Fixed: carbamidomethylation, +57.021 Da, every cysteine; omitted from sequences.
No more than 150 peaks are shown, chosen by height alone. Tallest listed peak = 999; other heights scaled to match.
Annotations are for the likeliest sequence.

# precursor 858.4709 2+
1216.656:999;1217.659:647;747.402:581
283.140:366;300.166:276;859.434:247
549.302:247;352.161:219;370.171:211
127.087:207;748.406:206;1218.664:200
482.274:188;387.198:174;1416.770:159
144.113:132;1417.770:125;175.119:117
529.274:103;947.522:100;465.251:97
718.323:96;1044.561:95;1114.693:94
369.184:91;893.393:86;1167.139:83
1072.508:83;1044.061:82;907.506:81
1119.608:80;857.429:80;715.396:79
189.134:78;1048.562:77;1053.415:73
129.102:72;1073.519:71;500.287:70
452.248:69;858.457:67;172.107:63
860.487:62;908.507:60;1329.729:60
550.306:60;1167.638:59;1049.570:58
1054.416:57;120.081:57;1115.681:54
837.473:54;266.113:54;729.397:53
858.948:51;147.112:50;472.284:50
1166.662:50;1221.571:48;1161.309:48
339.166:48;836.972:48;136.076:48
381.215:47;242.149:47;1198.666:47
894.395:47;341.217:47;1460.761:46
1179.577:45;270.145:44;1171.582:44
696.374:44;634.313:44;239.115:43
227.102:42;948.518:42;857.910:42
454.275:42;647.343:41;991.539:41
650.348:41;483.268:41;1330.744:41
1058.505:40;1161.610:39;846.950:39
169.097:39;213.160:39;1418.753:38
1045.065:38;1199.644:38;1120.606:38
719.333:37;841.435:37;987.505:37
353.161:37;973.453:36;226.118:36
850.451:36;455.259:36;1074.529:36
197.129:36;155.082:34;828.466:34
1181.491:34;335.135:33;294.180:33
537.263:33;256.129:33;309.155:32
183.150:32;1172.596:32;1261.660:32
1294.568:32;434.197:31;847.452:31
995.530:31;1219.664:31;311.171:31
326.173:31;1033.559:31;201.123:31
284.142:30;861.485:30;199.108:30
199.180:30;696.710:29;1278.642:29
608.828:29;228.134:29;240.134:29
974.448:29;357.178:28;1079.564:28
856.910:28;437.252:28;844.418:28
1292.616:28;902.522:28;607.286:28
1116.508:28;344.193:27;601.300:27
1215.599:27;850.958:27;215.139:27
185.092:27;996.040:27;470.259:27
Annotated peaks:
mz,ion
147.112,y1+ +K
294.180,y2+ +F
381.215,y3+ +S
452.248,y4+ +A
549.302,y5+ +P
650.348,y6+ +T
747.402,y7+ +P
860.487,y8+ +I
947.522,y9+ +S
1048.562,y10+ +T
1119.608,y11+ +A
1216.656,y12+ +P
608.828,y12++
1329.729,y13+ +L
1416.770,y14+ +S
172.107,b1+ +(carb)-K
300.166,b2+ +Q
387.198,b3+ +S
500.287,b4+ +L
129.102,y1-H2O+
729.397,y7-H2O+
283.140,b2-NH3+
369.184,b3-H2O+
370.171,b3-NH3+
482.274,b4-H2O+
144.113,a1+
472.284,a4+
169.097,int. PA
199.108,int. PT
201.123,int. SL
256.129,int. PAS
270.145,int. PAT
357.178,int. PATS
470.259,int. PATSI
601.300,int. PTPASF
120.081,imm. F
284.142,b2-NH3+ M+1
550.306,y5+ M+1
748.406,y7+ M+1
861.485,y8+ M+1
948.518,y9+ M+1
1049.570,y10+ M+1
1120.606,y11+ M+1
1217.659,y12+ M+1
1218.664,y12+ M+2
1219.664,y12+ M+3
1417.770,y14+ M+1
Peptide call: (carb)-KQSLPATSIPTPASFK - high, 95%
Modifications: carbamylation on the N-terminus; Chemical formula: C77H126N20O24; Monoisotopic mass: 1714.9254 Da; Mass error: +1.1 ppm; Source protein: E3 SUMO-protein ligase RanBP2 (RANBP2, P49792); Residues: 1507-1522; Protein's organism: Homo sapiens; Precursor neutral mass: 1714.927 Da; Order not shown by the fragments: none

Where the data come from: The sample was sourced from Homo sapiens. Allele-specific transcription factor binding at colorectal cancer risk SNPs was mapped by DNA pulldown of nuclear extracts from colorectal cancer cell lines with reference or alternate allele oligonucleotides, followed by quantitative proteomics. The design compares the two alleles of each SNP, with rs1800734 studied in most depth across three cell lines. Sample details: strain: LoVo. The protein sample was treated with trypsin for digestion. Fragmented by HCD.